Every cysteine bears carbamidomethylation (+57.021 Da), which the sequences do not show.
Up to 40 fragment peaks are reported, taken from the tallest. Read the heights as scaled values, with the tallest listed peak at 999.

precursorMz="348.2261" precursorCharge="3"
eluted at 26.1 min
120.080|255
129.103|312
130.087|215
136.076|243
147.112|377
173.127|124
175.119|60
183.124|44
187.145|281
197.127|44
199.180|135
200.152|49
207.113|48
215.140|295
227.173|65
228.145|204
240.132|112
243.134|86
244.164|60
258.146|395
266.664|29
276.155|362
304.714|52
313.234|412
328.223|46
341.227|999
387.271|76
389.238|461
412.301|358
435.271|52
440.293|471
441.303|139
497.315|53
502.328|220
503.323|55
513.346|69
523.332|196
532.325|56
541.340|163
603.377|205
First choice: RALVTLIEK
Confidence: very high
Chemical formula: C47H87N13O13
Calculated mass: 1041.6546 Da
Precursor error: +1.8 ppm
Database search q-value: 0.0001
Protein match: Glutathione S-transferase F9 (GSTF9, O80852)
Measured neutral mass: 1041.656 Da
Order taken from the database: R1-A2
Peaks accounted for:
129.103 y(1)-H2O
130.087 y(1)-NH3
147.112 y(1)
187.145 int(TL-CO)
197.127 int(TL-H2O)
199.180 int(LI-CO)
200.152 a(2)
215.140 int(TL)
227.173 int(LI)
228.145 b(2)
243.134 int(IE)
258.146 y(2)-H2O
276.155 y(2)
313.234 a(3)
328.223 int(TLI)
341.227 b(3)
389.238 y(3)
412.301 a(4)
435.271 y(8)-NH3++
440.293 b(4)
502.328 y(4)
513.346 a(5)
523.332 b(5)-H2O
541.340 b(5)
603.377 y(5)

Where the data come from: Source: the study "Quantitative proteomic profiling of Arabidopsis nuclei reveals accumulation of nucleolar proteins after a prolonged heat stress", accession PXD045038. The sample is from Arabidopsis thaliana. The sample: strain: Col-0; material: seedling nuclei; time: 15-day-old seedlings; medium: MS medium with 1% sucrose; extract: nuclear protein extract. Cleaved with trypsin. The experiment used Q Exactive Plus as its mass spectrometer.